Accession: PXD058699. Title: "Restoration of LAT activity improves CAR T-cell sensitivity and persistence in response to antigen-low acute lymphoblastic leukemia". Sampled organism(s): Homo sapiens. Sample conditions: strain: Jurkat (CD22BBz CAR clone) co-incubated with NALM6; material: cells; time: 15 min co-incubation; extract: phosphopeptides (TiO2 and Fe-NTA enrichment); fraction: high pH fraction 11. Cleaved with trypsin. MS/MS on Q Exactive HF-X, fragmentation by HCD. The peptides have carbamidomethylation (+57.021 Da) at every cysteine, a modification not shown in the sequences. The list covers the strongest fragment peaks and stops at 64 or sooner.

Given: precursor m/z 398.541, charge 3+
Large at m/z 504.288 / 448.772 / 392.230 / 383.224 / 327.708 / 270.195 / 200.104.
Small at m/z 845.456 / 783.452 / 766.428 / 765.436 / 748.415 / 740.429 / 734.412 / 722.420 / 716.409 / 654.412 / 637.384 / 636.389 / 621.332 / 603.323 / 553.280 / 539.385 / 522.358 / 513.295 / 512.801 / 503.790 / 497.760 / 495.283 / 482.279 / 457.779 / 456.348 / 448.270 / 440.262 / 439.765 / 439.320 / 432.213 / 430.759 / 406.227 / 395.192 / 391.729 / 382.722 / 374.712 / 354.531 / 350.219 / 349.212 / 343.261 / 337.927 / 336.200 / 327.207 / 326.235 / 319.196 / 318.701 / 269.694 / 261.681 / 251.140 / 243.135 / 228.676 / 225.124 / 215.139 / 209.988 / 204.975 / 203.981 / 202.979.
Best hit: AQIEDT[Phospho]LR[Label:13C(6)]R[Label:13C(6)] (99%)
Modifications: phosphorylation on T6, a heavy SILAC label on R8 and a heavy SILAC label on R9
Calculated monoisotopic mass: 1192.6004 Da
Intensity explained: 53%
From protein: Coiled-coil domain-containing protein 124 (CCDC124, Q96CT7)
Organism: Homo sapiens
Observed mass: 1192.601 Da
Order taken from the database: A1-Q2, I3-T6
Annotation:
ion	m/z
y2+ +R[Label:13C(6)]R[Label:13C(6)]	343.261
y3+ +L	456.348
y3++	228.676
y7++	497.760
b2+ +AQ	200.104
y2-NH3+	326.235
y3-NH3+	439.320
y4-H3PO4+	539.385
y4-H3PO4++	270.195
y5-H3PO4+	654.412
y5-H3PO4++	327.708
y6-H3PO4+	783.452
y6-H3PO4++	392.230
y6-H2O++	432.213
y7-H3PO4++	448.772
y8-H3PO4++	512.801
y8-NH3++	553.280
IE-CO internal	215.139
IE-H2O internal	225.124
IE internal	243.135